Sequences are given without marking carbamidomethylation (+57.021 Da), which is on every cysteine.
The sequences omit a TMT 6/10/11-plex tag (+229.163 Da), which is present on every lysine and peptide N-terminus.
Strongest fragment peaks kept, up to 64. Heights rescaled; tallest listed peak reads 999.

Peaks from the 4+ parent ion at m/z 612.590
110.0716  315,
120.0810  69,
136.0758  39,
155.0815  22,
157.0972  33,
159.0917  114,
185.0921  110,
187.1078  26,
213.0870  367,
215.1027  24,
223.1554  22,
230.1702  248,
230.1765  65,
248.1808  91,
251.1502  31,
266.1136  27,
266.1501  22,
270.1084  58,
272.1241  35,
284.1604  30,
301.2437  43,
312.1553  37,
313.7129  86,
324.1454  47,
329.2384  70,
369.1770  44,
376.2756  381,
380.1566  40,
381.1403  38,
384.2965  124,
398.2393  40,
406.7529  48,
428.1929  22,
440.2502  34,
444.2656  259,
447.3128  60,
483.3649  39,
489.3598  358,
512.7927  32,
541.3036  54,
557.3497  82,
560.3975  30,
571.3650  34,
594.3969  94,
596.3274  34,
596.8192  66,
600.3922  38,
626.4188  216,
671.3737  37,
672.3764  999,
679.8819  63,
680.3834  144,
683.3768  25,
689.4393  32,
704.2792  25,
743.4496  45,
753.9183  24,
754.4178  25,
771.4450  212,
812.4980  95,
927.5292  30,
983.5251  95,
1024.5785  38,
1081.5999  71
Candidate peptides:
- VDIDVPDVGVQGPDWHLK [secure, 99%]
Cleavages seen: 14 of 17
Termini: one end was not made by the enzyme
Residues the ladder does not order: P6-D7, G9-Q11
Fragment assignments:
110.0716	immonium H
155.0815	int GP
157.0972	int VG
159.0917	immonium W
185.0921	int PD-CO
187.1078	int DV-CO
213.0870	int PD
215.1027	int DV
223.1554	int HL-CO
230.1702	intact tag
251.1502	int HL
270.1084	int GPD
272.1241	int DVG
301.2437	a_1
312.1553	int DVP
313.7129	y_3++
324.1454	int WH
329.2384	b_1
369.1770	int PDVG
376.2756	y_1
398.2393	y_4-NH3++
406.7529	y_4++
444.2656	b_2
489.3598	y_2
512.7927	y_6++
541.3036	y_7++
557.3497	b_3
596.3274	y_8-H2O++
596.8192	y_8-NH3++
626.4188	y_3
672.3764	b_4
683.3768	y_10++
743.4496	a_5
771.4450	b_5
812.4980	y_4
927.5292	y_5
983.5251	b_7
1024.5785	y_6
1081.5999	y_7

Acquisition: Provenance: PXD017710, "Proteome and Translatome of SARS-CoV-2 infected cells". This sample is of Homo sapiens origin. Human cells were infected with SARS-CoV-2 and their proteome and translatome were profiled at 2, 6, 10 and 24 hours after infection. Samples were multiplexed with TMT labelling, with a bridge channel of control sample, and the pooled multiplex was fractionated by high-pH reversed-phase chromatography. Sample conditions: run type: fraction series; material: cells; fraction: 5. The protease here was trypsin. Tandem mass spectra were obtained on Q Exactive HF by means of HCD fragmentation.